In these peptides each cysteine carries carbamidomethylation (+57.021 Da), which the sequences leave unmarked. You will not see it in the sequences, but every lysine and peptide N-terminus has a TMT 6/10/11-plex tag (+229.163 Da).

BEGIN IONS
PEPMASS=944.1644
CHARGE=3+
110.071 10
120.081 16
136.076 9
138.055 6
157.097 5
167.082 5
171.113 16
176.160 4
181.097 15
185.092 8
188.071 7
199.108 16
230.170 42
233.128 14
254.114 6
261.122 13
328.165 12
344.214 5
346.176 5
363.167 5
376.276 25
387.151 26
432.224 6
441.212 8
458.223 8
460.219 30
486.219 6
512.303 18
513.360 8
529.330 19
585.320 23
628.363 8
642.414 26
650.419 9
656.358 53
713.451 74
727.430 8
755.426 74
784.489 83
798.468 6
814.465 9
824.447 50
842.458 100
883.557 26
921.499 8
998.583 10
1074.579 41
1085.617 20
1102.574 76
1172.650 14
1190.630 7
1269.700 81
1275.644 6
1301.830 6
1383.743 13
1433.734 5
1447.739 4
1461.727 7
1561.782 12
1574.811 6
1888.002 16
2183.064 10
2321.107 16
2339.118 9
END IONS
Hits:
  GGPGSAVSPYPTFNPSSDVAALH(+15.99)K, probability 90%
PTMs: oxidation on H23
Molecular formula: C121[13C]8H198N30[15N]2O39
Precursor error: +0.4 ppm
Cleavages seen: 17 of 23
Protein match: Annexin A1 (ANXA1, P04083)
Location: 30-53
Taxon: Homo sapiens
Residues whose order the peaks leave open: G1-G2, P3-S5, P9-Y10, P11-F13
Fragment assignments: b8 842.458, y5 784.489, y10 1269.700, b10 1102.574, y4 713.451, b7 755.426, b6 656.358, b8-18 824.447, intact tag 230.170, a10 1074.579, int(PTFN) 460.219, int(PSSD) 387.151, y6 883.557, y3 642.414, y1 376.276, b5 585.320, y8 1085.617, y2 529.330, y2-17 512.303, int(PT) 199.108, int(AV) 171.113, imm F 120.081, int(PT-18) 181.097, int(PY-28) 233.128, y9 1172.650, y11 1383.743, int(PY) 261.122, int(PTF-18) 328.165, b14 1561.782, imm H 110.071, y7 998.583, imm Y 136.076, a8 814.465, int(SP) 185.092, a7 727.430, a6 628.363, b9-18 921.499, int(PSSDV) 486.219, int(SP-18) 167.082, int(PTF) 346.176, b2 344.214, int(TFN) 363.167, int(SP-28) 157.097, b13 1447.739

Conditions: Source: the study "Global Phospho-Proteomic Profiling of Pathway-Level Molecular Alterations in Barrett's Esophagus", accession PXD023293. The biological material was derived from Homo sapiens. Conditions of this sample: material: esophageal biopsy; multiplexed: Barrett's esophagus, paired adjacent normal and non-Barrett's control biopsies. The protease used was trypsin. Acquisition was done on Q Exactive HF-X. Multiply charged fragments may be listed at their singly charged m/z, since the data were charge-deconvoluted.